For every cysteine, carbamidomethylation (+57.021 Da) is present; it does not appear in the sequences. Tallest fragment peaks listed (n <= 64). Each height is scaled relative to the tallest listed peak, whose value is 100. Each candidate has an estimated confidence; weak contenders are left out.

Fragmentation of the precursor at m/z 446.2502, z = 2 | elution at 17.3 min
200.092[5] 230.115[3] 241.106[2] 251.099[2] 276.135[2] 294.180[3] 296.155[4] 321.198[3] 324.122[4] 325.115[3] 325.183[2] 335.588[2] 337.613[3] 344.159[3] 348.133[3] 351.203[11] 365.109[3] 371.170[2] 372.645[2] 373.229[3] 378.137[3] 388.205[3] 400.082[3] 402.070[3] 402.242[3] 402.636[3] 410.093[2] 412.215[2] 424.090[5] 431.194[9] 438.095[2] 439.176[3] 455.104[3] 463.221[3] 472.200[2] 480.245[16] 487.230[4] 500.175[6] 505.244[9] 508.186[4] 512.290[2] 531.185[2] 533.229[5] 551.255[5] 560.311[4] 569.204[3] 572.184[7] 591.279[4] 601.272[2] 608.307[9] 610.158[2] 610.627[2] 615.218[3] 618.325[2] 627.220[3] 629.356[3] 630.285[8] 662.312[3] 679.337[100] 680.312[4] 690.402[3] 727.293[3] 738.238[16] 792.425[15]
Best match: VIAQEGFK
Probability correct: 99%
Close rivals: none
Precursor mass error: -0.4 ppm
Explained intensity: 46%
Bond coverage: 6 of 7
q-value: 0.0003
Neutral mass: 890.486 Da
Residues the ladder does not order: F7-K8
Ions assigned: 294.180 (y(2)), 351.203 (y(3)), 388.205 (y(7)-NH3++), 463.221 (y(4)-NH3), 480.245 (y(4)), 591.279 (y(5)-NH3), 608.307 (y(5)), 662.312 (y(6)-NH3), 679.337 (y(6)), 792.425 (y(7))

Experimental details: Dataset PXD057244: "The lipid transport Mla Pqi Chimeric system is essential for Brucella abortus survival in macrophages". The biological material was derived from Brucella abortus. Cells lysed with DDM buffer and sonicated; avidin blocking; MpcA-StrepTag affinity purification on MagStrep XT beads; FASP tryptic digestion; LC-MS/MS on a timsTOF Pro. Recorded for this sample: material: cell lysate; extract: Strep-tag affinity pull-down of MpcA (MagStrep XT beads). Enzymatic digestion was performed using trypsin. The experiment used timsTOF Pro as its mass spectrometer.